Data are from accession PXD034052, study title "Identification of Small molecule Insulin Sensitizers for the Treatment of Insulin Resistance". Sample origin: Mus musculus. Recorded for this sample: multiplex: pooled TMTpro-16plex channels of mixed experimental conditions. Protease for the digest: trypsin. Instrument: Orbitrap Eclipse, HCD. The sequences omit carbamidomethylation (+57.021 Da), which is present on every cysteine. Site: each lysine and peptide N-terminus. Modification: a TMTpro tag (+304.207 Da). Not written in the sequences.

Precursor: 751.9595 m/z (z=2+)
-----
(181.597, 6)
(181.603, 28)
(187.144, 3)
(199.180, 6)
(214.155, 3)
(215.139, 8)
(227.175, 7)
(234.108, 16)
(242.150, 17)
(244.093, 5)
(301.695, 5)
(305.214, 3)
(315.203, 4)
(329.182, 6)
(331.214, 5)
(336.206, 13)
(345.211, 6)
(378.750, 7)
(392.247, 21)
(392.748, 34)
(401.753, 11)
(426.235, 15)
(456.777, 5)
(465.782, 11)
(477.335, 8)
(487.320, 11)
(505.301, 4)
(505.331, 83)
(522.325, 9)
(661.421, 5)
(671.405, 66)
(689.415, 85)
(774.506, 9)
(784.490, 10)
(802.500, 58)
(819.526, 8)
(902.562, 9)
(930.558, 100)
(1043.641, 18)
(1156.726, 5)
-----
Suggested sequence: SLPSLQILLTN (99%)
PTMs: only the fixed ones
Formula: C62[13C]7H120N14[15N]2O20
Mass error: +0.3 ppm
Intensity explained: 78%
Backbone bonds with an ion: 8 of 10
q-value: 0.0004
Protein match: Mevalonate kinase (Mvk, Q9R008)
Position in protein: 226-236
Taxon: Mus musculus
Order not fixed by the main ion series: P3-S4, T10-N11
Fragment assignments: 187.144 -> internal-LT-CO, 199.180 -> internal-IL-CO, 214.155 -> internal-LQ-CO, 215.139 -> internal-LT, 227.175 -> internal-IL, 234.108 -> y2, 242.150 -> internal-LQ, 305.214 -> cleaved tag, 329.182 -> y3-H2O, 392.247 -> b1, 426.235 -> internal-PSLQ, 477.335 -> a2, 487.320 -> b2-H2O, 505.331 -> b2, 661.421 -> a4, 671.405 -> b4-H2O, 689.415 -> b4, 774.506 -> a5, 784.490 -> b5-H2O, 802.500 -> b5, 902.562 -> a6, 930.558 -> b6, 1043.641 -> b7, 1156.726 -> b8